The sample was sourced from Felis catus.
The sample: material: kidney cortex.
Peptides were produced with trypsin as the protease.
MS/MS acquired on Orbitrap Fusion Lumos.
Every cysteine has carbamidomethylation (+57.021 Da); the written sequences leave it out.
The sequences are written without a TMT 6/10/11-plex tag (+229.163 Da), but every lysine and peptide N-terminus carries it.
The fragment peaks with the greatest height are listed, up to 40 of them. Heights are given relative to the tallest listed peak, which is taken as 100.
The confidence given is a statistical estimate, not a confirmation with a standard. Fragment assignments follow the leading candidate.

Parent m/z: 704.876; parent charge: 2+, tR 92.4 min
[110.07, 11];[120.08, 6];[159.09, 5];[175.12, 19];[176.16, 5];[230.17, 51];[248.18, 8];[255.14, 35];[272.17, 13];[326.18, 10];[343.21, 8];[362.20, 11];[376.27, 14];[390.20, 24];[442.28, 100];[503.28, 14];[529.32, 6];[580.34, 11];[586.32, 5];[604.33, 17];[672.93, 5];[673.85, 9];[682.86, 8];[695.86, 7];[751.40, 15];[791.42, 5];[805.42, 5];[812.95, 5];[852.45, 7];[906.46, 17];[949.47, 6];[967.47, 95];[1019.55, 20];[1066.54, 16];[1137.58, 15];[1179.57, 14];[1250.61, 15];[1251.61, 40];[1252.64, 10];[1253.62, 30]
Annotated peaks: immonium F at 120.08; y1 at 175.12; tag ion at 230.17; y2-NH3 at 255.14; y2 at 272.17; y3-NH3 at 326.18; y3 at 343.21; a1 at 362.20; b1 at 390.20; y4 at 442.28; b2 at 503.28; b3-H2O at 586.32; b3 at 604.33; p-H2O++ at 695.86; b4 at 751.40; y7 at 805.42; b5 at 852.45; y8 at 906.46; b6-H2O at 949.47; b6 at 967.47; y9 at 1019.55; b7 at 1066.54; b8 at 1137.58
Best hit: CLTFTDVAPR [99%]
Chemical formula: C59[13C]4H102N15[15N]O18S; Calculated monoisotopic mass: 1407.7383 Da; Intensity explained: 72%; Protein: Amine oxidase (AOC1, A0ABI7XRB1); Measured neutral mass: 1407.737 Da; Stretches of unproven order: none